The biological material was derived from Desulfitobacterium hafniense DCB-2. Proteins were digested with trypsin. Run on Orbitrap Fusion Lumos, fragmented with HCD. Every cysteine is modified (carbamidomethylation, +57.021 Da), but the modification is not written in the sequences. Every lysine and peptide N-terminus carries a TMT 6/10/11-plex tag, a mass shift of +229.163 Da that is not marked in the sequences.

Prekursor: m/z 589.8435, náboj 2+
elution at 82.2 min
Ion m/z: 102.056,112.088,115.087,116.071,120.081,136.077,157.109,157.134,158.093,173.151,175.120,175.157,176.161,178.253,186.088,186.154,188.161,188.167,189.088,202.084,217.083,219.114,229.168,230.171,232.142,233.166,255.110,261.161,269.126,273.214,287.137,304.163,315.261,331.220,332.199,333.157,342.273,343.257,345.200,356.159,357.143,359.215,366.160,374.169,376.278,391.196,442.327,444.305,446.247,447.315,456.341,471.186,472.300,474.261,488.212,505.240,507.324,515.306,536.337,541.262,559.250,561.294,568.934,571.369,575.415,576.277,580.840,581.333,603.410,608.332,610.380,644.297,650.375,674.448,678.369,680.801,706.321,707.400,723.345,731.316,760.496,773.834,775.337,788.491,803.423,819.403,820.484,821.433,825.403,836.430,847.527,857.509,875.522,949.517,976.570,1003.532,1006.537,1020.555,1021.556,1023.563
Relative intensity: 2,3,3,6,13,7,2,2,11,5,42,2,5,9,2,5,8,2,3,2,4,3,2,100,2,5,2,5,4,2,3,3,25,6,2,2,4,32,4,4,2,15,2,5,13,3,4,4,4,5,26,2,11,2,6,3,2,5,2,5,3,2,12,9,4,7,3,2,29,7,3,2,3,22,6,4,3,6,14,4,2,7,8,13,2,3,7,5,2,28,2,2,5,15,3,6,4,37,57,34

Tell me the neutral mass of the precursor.
It is 1177.672 Da, since (m/z − 1.00728) × 2 gives that value.

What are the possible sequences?
ILFANSER
Probability: 99%

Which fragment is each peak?
230.171: cleaved tag
175.120: y1
343.257: b1
603.410: b3
836.430: y7
456.341: b2
315.261: a1
674.448: b4
723.345: y6
788.491: b5
120.081: imm(F)
158.093: y1-NH3
576.277: y5
488.212: y4-NH3
875.522: b6
374.169: y3-NH3
575.415: a3
559.250: y5-NH3
287.137: y2-NH3
580.840: parent-H2O²⁺
112.088: imm(R-NH3)
706.321: y6-NH3
819.403: y7-NH3
505.240: y4
304.163: y2
391.196: y3
102.056: imm(E)
857.509: b6-H2O
760.496: a5
847.527: a6
581.333: parent-NH3²⁺
333.157: internal FAN
332.199: internal LFA
157.109: y1-H2O

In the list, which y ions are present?
y1, y2, y3, y4, y5, y6 and y7.